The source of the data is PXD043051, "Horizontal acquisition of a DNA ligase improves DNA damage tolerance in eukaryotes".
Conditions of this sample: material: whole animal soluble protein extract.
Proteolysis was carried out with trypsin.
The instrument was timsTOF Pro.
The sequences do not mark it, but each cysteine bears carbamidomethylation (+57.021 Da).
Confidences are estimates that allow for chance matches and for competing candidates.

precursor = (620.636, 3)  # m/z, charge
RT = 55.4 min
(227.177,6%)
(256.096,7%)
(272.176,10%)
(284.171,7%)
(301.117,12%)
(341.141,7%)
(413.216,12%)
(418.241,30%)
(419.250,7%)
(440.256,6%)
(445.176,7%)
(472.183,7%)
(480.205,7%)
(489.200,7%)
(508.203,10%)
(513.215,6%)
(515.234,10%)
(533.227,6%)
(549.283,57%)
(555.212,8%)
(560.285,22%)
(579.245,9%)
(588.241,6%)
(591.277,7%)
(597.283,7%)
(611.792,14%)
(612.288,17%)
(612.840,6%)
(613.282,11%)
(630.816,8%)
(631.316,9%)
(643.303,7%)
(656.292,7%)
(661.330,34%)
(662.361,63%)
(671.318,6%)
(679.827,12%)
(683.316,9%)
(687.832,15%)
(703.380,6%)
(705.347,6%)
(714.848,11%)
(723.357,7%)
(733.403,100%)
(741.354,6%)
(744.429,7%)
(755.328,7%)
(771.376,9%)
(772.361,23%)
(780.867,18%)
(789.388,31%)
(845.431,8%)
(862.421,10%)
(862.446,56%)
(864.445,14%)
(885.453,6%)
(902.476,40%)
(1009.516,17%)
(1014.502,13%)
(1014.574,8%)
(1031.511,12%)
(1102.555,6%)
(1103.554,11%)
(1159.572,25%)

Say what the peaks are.
284.17  y(2) +HK
413.22  y(3) +E
560.29  y(4) +F
661.33  y(5) +T
789.39  y(6) +Q
902.48  y(7) +L
1031.51  y(8) +E
1102.56  y(9) +A
1159.57  y(10) +G
630.82  y(11)^2+ +T
687.83  y(12)^2+ +N
723.36  y(13)^2+ +A
780.87  y(14)^2+ +D
771.38  y(6)-18
772.36  y(6)-17
885.45  y(7)-17
1014.50  y(8)-17
714.85  y(13)-17^2+
683.32  b(6)-18
272.18  a(2)
301.12  internal DAN
631.32  y(11)^2+ isotope

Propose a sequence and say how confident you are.
LWDANTGAELQTFEHK
Estimated confidence: 99%

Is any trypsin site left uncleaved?
No missed sites.